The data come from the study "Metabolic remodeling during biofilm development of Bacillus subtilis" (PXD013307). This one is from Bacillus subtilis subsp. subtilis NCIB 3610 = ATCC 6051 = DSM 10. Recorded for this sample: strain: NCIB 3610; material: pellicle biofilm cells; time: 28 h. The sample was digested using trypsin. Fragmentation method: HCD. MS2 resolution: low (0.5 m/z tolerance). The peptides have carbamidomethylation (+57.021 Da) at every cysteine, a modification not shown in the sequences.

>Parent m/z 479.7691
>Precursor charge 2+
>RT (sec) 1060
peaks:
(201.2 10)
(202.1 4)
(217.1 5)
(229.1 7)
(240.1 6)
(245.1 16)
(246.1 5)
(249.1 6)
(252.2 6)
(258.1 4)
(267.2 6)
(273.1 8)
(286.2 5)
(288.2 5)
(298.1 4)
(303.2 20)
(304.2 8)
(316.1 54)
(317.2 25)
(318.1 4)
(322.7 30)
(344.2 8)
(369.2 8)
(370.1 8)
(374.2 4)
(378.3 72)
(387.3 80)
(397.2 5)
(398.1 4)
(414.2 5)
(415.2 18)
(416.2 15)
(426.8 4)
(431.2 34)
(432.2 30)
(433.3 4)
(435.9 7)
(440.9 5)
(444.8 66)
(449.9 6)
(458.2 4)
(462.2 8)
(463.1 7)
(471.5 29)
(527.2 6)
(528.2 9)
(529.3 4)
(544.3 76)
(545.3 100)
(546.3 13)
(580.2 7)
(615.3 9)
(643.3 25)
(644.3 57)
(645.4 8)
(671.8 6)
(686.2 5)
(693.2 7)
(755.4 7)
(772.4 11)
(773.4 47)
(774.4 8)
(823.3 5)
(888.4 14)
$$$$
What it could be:
#1 ADEVLQKR (99%)
Theoretical neutral mass: 957.5243 Da
Precursor error: -0.7 ppm
Matched intensity: 30%
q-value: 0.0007
From protein: NADH dehydrogenase (ahpF, P42974)
Protein positions: 384-391
Protein's organism: Bacillus subtilis
Measured neutral mass: 957.524 Da
Residues the ladder does not order: A1-D2, K7-R8
Assignments: 286.2 y2-NH3; 298.1 b3-H2O; 303.2 y2; 316.1 b3; 322.7 y5++; 397.2 b4-H2O; 414.2 y3-NH3; 415.2 b4; 431.2 y3; 471.5 prec-NH3++; 528.2 b5; 529.3 b5 iso1; 544.3 y4; 643.3 y5; 772.4 y6